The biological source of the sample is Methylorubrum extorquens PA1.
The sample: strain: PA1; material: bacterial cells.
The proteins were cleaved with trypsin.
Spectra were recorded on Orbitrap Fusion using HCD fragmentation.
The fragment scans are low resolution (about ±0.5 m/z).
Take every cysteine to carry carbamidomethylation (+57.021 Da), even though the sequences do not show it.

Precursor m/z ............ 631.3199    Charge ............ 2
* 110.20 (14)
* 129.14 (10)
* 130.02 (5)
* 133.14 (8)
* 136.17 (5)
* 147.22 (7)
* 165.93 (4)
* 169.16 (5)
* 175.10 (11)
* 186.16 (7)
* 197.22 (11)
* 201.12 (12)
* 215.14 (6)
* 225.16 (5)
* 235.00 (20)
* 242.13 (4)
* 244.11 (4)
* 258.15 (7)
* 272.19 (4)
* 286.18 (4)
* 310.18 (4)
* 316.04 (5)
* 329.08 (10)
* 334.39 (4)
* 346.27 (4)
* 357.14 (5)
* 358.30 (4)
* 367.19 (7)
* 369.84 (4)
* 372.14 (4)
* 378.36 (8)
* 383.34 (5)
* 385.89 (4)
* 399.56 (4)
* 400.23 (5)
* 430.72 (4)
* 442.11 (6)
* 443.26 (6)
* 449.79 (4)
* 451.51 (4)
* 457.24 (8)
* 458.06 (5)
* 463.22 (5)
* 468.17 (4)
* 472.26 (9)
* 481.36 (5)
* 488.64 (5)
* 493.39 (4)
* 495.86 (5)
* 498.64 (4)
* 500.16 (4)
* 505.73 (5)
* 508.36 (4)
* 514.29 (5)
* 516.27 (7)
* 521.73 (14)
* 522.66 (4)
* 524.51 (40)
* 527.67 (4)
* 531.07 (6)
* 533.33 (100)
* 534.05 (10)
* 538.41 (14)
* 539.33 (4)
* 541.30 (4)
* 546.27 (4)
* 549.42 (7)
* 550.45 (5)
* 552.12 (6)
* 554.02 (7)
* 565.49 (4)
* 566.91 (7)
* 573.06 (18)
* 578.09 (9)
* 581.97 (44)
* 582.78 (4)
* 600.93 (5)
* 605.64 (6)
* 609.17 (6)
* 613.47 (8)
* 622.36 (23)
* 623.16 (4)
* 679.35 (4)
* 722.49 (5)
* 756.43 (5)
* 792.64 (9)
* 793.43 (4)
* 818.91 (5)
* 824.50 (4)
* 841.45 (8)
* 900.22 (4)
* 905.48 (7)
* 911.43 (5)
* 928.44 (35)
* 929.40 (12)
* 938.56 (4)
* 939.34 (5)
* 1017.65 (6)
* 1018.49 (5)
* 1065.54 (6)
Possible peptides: {"VPHSFVNNGYK": "almost certain"}
Mods: none
Molecular formula: C58H84N16O16
Calculated monoisotopic mass: 1260.6251 Da
Mass error: +0.1 ppm
Bonds covered: 8 of 10
Annotation: y9++ (533.33), y10++ (581.97), y9-H2O++ (524.51), y8 (928.44), precursor-H2O++ (622.36), y10-H2O++ (573.06), immonium H (110.20), y8 iso1 (929.40), b2 (197.22), y1-H2O (129.14), y7 (841.45), y1 (147.22), y3 (367.19), y9 (1065.54), y8-NH3 (911.43), y4-H2O (463.22), immonium Y (136.17), y4 (481.36), a2 (169.16), y2 (310.18)